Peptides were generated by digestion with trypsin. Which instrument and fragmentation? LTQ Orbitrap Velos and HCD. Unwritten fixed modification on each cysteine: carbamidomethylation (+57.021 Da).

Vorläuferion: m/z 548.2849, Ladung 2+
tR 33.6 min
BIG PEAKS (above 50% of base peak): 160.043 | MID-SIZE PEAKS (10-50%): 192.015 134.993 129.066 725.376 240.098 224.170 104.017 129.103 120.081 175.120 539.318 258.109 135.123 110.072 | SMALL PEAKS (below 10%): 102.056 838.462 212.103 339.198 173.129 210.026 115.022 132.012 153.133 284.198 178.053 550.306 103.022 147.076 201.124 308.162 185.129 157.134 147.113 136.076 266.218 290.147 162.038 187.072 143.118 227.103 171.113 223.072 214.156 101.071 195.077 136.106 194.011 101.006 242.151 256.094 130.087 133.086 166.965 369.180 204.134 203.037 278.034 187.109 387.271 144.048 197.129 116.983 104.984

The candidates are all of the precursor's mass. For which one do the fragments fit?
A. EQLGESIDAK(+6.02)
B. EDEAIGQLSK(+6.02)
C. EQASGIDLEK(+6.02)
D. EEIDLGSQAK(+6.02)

Best fit: A
Count the b and y ions that match: 7 for A, 1 for B, 3 for C and 2 for D.

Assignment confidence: 0.99
Peak annotations:
ion	m/z
y1	153.133
y2	224.170
y3	339.198
y5	539.318
y7	725.376
y8	838.462
b2	258.109
y1-H2O	135.123
y1-NH3	136.106
b2-H2O	240.098
a1	102.056
Q immonium	101.071